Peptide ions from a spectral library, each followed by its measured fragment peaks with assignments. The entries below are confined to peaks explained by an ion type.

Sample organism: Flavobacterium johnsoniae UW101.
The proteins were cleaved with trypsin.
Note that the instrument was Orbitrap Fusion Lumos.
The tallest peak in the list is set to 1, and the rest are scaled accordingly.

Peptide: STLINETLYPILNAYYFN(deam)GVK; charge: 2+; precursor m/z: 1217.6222
m/z 171.075 intensiteit 0.11 = b2-H2O
m/z 183.148 intensiteit 0.17 = int(PI-CO)
m/z 211.144 intensiteit 0.22 = int(PI)
m/z 228.133 intensiteit 0.11 = int(IN)
m/z 244.091 intensiteit 0.29 = int(NE)
m/z 284.159 intensiteit 0.81 = b3-H2O
m/z 299.172 intensiteit 0.11 = int(LNA)
m/z 302.170 intensiteit 0.29 = b3
m/z 303.201 intensiteit 0.18 = y3
m/z 324.226 intensiteit 0.17 = int(PIL)
m/z 327.129 intensiteit 0.39 = int(NET-H2O)
m/z 345.139 intensiteit 0.12 = int(NET)
m/z 357.174 intensiteit 0.14 = int(INE)
m/z 415.253 intensiteit 0.10 = b4
m/z 418.228 intensiteit 0.22 = y4
m/z 458.224 intensiteit 0.15 = int(INET)
m/z 509.307 intensiteit 0.21 = int(PILNA)
m/z 565.296 intensiteit 0.19 = y5
m/z 672.366 intensiteit 0.13 = int(PILNAY)
m/z 728.357 intensiteit 0.45 = y6
m/z 741.377 intensiteit 0.11 = b7-H2O
m/z 891.421 intensiteit 0.43 = y7
m/z 962.458 intensiteit 0.32 = y8
m/z 1076.500 intensiteit 0.26 = y9
m/z 1189.588 intensiteit 0.21 = y10
m/z 1190.582 intensiteit 0.27 = y10 13C
m/z 1399.716 intensiteit 1.00 = y12
m/z 1562.779 intensiteit 0.30 = y13
Probability correct: 99%